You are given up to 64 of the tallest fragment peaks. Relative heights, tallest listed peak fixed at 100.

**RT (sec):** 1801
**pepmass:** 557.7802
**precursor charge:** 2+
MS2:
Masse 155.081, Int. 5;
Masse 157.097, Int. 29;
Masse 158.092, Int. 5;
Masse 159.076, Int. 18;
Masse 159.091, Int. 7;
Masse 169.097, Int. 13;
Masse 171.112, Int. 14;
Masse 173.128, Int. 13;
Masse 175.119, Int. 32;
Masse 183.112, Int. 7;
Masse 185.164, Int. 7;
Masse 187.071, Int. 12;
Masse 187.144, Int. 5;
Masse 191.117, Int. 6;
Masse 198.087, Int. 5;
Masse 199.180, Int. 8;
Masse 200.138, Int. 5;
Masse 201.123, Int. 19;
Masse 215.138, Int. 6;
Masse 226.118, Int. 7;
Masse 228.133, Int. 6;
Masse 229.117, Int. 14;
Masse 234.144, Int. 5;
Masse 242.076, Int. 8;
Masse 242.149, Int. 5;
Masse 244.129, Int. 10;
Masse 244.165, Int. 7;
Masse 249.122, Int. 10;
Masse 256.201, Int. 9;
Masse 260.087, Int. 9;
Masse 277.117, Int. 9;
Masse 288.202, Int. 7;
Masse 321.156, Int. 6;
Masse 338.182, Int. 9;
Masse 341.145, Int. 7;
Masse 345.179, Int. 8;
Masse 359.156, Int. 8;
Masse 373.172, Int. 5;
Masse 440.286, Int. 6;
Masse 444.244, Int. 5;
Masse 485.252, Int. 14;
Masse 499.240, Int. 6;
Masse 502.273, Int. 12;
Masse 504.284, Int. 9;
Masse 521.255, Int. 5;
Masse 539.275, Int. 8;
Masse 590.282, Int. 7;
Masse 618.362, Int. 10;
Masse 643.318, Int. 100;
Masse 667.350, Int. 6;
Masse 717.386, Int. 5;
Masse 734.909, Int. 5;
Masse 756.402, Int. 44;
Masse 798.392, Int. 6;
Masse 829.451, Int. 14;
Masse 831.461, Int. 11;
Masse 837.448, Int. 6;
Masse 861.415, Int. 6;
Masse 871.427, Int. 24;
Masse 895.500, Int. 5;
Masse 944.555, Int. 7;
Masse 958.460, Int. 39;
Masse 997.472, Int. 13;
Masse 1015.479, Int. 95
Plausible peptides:
1) VGSDLSAFYR | confident, 99%
Calculated mass: 1113.5455 Da | Intensity explained: 65% | Precursor neutral mass: 1113.546 Da
Ions assigned: 157.097: b2, 158.092: y1-NH3, 159.076: int. SA, 173.128: int. LS-CO, 175.119: y1, 183.112: int. LS-H2O, 201.123: int. LS, 226.118: b3-H2O, 229.117: int. DL, 242.076: int. GSD-H2O, 244.129: b3, 260.087: int. GSD, 321.156: y2-NH3, 338.182: y2, 341.145: b4-H2O, 359.156: b4, 373.172: int. GSDL, 485.252: y3, 499.240: y9-H2O(2+), 643.318: y5, 756.402: y6, 871.427: y7, 958.460: y8, 997.472: y9-H2O, 1015.479: y9

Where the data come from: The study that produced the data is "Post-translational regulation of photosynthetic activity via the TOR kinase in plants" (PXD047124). Sample: Nicotiana benthamiana. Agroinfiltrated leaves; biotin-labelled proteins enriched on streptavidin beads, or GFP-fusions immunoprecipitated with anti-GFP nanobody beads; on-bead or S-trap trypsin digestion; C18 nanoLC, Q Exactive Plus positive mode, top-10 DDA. Sample conditions: material: leaf; treatment: biotin labelling; time: 30 min; extract: streptavidin enrichment of biotinylated proteins. The enzyme used for digestion was trypsin. Note that fragmentation was by HCD.